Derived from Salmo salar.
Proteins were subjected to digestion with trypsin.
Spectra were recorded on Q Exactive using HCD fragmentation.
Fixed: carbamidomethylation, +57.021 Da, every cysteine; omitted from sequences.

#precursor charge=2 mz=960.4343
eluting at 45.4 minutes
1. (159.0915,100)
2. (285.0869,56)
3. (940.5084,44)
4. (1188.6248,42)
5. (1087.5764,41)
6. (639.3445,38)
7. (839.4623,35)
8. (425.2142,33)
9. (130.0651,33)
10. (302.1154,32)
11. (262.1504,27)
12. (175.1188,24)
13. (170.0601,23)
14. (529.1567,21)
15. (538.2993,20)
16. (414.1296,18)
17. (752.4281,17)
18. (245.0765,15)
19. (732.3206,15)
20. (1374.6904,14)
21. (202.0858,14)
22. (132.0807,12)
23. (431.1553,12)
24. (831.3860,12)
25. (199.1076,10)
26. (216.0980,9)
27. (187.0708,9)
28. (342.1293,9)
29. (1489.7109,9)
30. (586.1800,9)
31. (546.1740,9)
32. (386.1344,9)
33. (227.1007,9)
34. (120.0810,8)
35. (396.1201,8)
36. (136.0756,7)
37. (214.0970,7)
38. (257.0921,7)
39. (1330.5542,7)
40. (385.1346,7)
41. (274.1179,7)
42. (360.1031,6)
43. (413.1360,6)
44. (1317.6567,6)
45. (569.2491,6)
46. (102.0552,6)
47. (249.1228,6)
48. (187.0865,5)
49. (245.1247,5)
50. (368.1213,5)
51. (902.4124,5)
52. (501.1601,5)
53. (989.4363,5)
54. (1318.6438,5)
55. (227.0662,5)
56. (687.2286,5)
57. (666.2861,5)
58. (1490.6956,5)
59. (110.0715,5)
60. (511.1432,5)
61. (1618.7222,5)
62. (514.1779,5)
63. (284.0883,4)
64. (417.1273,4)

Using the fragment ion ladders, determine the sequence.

The precursor appears at m/z 960.4343 with charge 2+; its neutral mass is 1918.854 Da.

y series read C-terminus first; origin at water plus a proton (19.018):
y1 175.1188: +156.1010 = R
y2 262.1504: +87.0316 = S
y3 425.2142: +163.0638 = Y
y4 538.2993: +113.0851 = L/I
y5 639.3445: +101.0452 = T
y6 752.4281: +113.0836 = L/I
y7 839.4623: +87.0342 = S
y8 940.5084: +101.0461 = T
y9 1087.5764: +147.0680 = F
y10 1188.6248: +101.0484 = T
y11 1317.6567: +129.0319 = E
y12 1374.6904: +57.0337 = G
y13 1489.7109: +115.0205 = D
Step from the last y ion to MH+: 430.15 = residues left unassigned

b series (read from the N-terminus; start 1.007, a proton):
b2 302.1154: +301.1081 = a gap (could be D + W, in either order)
b3 431.1553: +129.0399 = E

Together the steps give <301.1081>EDGETFTSLTLYSR, with each open stretch written as its mass. L stands for leucine or isoleucine, which have the same mass.

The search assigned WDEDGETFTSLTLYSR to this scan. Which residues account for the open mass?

301.1081 = WD (calculated 301.106)
The whole peptide comes to 1918.858 Da, against 1918.854 measured.

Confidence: confident
Matched peaks: imm. W (159.0915); y8 (940.5084); y10 (1188.6248); y9 (1087.5764); y5 (639.3445); y7 (839.4623); y3 (425.2142); b2 (302.1154); y2 (262.1504); y1 (175.1188); y4 (538.2993); y6 (752.4281); int(DE) (245.0765); y12 (1374.6904); b3 (431.1553); int(GE) (187.0708); y13 (1489.7109); imm. F (120.0810); imm. Y (136.0756); a2 (274.1179); int(DED) (360.1031); y11 (1317.6567); imm. E (102.0552); int(TF) (249.1228); y2-17 (245.1247); int(DE-18) (227.0662); int(DEDG) (417.1273)